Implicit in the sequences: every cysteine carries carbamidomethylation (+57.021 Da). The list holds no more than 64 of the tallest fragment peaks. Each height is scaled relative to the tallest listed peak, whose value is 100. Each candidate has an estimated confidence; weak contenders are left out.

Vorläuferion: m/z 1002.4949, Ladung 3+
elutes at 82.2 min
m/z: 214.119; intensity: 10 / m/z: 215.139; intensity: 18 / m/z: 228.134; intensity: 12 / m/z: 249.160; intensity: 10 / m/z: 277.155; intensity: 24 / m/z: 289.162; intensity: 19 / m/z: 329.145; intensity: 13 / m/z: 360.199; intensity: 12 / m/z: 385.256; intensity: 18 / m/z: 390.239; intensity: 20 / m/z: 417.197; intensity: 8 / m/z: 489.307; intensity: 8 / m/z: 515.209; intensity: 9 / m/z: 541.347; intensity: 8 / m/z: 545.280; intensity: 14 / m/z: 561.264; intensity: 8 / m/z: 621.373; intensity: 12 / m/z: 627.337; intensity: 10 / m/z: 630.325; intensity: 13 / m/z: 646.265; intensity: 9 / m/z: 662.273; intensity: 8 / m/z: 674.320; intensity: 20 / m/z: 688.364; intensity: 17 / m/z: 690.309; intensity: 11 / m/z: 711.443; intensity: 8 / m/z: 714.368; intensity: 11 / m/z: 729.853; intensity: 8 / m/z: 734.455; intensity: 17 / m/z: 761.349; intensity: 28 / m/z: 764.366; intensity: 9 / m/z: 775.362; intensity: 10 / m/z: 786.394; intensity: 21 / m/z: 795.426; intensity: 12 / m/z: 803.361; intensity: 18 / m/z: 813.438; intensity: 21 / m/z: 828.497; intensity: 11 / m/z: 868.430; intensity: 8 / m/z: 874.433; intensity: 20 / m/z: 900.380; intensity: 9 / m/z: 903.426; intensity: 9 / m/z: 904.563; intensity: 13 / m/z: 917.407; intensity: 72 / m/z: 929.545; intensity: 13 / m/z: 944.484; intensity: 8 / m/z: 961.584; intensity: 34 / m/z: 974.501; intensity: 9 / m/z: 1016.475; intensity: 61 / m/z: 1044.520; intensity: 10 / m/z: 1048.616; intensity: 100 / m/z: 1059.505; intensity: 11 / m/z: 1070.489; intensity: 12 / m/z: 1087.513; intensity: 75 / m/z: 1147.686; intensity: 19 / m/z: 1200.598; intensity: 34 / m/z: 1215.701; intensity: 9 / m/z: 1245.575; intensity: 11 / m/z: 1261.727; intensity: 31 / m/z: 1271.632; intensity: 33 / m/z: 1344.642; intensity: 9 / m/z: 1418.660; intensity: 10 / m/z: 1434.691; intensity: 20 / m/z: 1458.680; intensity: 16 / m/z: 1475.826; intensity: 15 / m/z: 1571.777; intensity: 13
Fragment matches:
289.162	y(3)+
360.199	y(4)+
545.280	y(6)+
674.320	y(7)+
803.361	y(8)+
917.407	y(9)+
1016.475	y(10)+
1087.513	y(11)+
1200.598	y(12)+
1271.632	y(13)+
1434.691	y(14)+
215.139	b(2)+
417.197	b(4)+
627.337	b(6)+
714.368	b(7)+
813.438	b(8)+
944.484	b(9)+
1059.505	b(10)+
1245.575	b(11)+
1344.642	b(12)+
1458.680	b(13)+
1571.777	b(14)+
900.380	y(9)-NH3+
1070.489	y(11)-NH3+
795.426	b(8)-H2O+
214.119	int(VN)
228.134	int(NL)
Interpretation: TLSDPLSVMDWVNLYAIAVNEENAAGGR
Assignment confidence: near certain, 99%
Modifications: none; Error: +0.9 ppm; Cleavages seen: 21 of 27; From protein: L-serine dehydratase (sdaA, Q0K5P2); Protein positions: 257-284; Taxon: Cupriavidus necator
Probable second peptide in the scan: YLLVCDPLDGSANIDVNVSGGIIFSVLR (3+), giving b(2)+ 277.155, b(3)+ 390.239, b(4)+ 489.307, y(5)+ 621.373, y(6)+ 734.455, b(6)+ 764.366, y(8)+ 904.563, y(9)+ 961.584, b(8)+ 974.501, y(10)+ 1048.616, y(11)+ 1147.686, y(12)+ 1261.727, b(13)+ 1418.660, y(14)+ 1475.826

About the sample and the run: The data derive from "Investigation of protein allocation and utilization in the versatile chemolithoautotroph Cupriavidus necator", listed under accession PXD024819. The sample under study is from Cupriavidus necator H16. The sample: strain: H16 (DSM 428); genome: GCA_000009285.2; material: whole cells; setting: chemostat steady state; medium: minimal medium, ammonium limitation (fructose carbon source); dilution rate: 0.25 per hour. The sample was digested using trypsin. Setup: Q Exactive HF, HCD.